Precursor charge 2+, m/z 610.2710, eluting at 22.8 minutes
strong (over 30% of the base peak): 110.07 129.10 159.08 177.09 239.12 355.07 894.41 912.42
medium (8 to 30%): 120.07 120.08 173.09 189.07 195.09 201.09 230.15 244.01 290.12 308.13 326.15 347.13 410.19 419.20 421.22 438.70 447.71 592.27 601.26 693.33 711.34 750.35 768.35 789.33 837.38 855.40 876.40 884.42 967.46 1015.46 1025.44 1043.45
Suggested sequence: THSLGGGTGSGMGT, 0.99
Modified residues: none
Calculated monoisotopic mass: 1218.5299 Da
Error: -2.0 ppm
Matched intensity: 72%
Measured neutral mass: 1218.527 Da
Peak labels:
| m/z | ion |
|---|---|
| 120.07 | y1 +T |
| 177.09 | y2 +G |
| 308.13 | y3 +M |
| 894.41 | y11 |
| 239.12 | b2 +TH |
| 326.15 | b3 +S |
| 711.34 | b8 |
| 768.35 | b9 +G |
| 855.40 | b10 +S |
| 912.42 | b11 +G |
| 1043.45 | b12 +M |
| 159.08 | y2-H2O |
| 290.12 | y3-H2O |
| 347.13 | y4-H2O |
| 876.40 | y11-H2O |
| 421.22 | b4-H2O |
| 693.33 | b8-H2O |
| 750.35 | b9-H2O |
| 837.38 | b10-H2O |
| 419.20 | b10-H2O^2+ |
| 447.71 | b11-H2O^2+ |
| 1025.44 | b12-H2O |
| 884.42 | a11 |
| 1015.46 | a12 |
| 601.26 | prec-H2O^2+ |
| 189.07 | internal GM |
| 110.07 | immonium H |

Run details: Species in the dataset: Escherichia coli and Homo sapiens. Sample conditions: strain: A549; material: cells. Undigested sample; no protease applied. Acquisition: HCD on Orbitrap Exploris 480.